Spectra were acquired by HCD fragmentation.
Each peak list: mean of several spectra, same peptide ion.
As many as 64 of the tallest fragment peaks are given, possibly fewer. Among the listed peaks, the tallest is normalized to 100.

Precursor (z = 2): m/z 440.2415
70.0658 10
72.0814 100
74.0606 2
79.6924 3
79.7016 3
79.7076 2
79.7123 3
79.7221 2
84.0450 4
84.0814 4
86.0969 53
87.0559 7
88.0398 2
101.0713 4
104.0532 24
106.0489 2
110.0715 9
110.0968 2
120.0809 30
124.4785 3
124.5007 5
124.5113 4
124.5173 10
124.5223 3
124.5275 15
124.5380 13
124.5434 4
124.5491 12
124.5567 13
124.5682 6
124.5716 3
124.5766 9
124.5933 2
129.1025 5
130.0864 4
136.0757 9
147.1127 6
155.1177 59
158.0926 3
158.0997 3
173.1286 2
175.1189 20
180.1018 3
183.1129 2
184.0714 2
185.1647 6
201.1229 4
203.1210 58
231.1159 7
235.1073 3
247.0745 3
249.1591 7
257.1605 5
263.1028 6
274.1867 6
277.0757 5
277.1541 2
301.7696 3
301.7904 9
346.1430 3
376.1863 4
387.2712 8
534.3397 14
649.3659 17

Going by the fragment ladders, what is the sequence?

The neutral mass calculated from the precursor m/z 440.2415 and charge 2+ is 878.468 Da.

We read the y series from the C-terminus, starting from water plus a proton (19.018):
y1 175.1189: +156.1011 = R
y2 274.1867: +99.0678 = V
y3 387.2712: +113.0845 = L/I
y4 534.3397: +147.0685 = F
y5 649.3659: +115.0262 = D
How far from the last y ion to MH+? 230.11 = possibly E + T, or M + V (order not shown)

b series, read from the N-terminus, starting from a proton (1.007):
b2 231.1159: +230.1086 = possibly E + T, or M + V (order not shown)
b3 346.1430: +115.0271 = D

These steps get as far as [230.1086]DFLVR, leaving the gaps open. Any L could be I.

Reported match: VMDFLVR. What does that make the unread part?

230.1086: VM, 230.109 by calculation
Total: 878.468 Da calculated, 878.468 Da from the precursor.

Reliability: 99%
Assigned peaks:
175.1189  y1+
274.1867  y2+
387.2712  y3+
534.3397  y4+
649.3659  y5+
231.1159  b2+
346.1430  b3+
158.0926  y1-NH3+
257.1605  y2-NH3+
203.1210  a2+
235.1073  int(DF-CO)
247.0745  int(MD)
263.1028  int(DF)
376.1863  int(DFL)
72.0814  imm(V)
86.0969  imm(L/I)
88.0398  imm(D)
104.0532  imm(M)
120.0809  imm(F)